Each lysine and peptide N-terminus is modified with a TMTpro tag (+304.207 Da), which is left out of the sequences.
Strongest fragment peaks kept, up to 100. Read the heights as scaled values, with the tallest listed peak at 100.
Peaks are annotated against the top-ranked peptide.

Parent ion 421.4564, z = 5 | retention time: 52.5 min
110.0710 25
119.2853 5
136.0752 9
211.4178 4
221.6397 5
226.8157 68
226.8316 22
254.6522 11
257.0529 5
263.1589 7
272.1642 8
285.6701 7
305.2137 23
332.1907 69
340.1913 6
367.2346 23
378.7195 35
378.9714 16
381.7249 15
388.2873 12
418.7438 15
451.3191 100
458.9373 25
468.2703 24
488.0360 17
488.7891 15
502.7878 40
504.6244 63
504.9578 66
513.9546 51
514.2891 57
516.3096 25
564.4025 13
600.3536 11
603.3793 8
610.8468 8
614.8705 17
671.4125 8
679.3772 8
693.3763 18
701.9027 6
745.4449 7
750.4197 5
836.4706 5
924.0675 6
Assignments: 451.32 = y1+ +K | 564.40 = y2+ +L | 367.23 = y6+++ | 614.87 = y7++ +E | 671.41 = y8++ +I | 332.19 = b3++ +RSD | 381.72 = b4++ +V | 502.79 = b6++ +IE | 701.90 = b9++ +IRE | 468.27 = b9+++ | 513.95 = b10+++ +H | 110.07 = imm(H) | 305.21 = tag ion | 514.29 = b10+++ iso1
Proposed sequence: RSDVIEIREHLK
How sure: 99%
PTMs: only the fixed ones
Chemical formula: C80[13C]14H161N23[15N]4O26
Precursor error: -0.0 ppm
Matched intensity: 47%
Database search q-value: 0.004
Order taken from the database: R1-D3, I7-E9

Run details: Protein digestion was performed with trypsin. Instrument used: Orbitrap Fusion Lumos.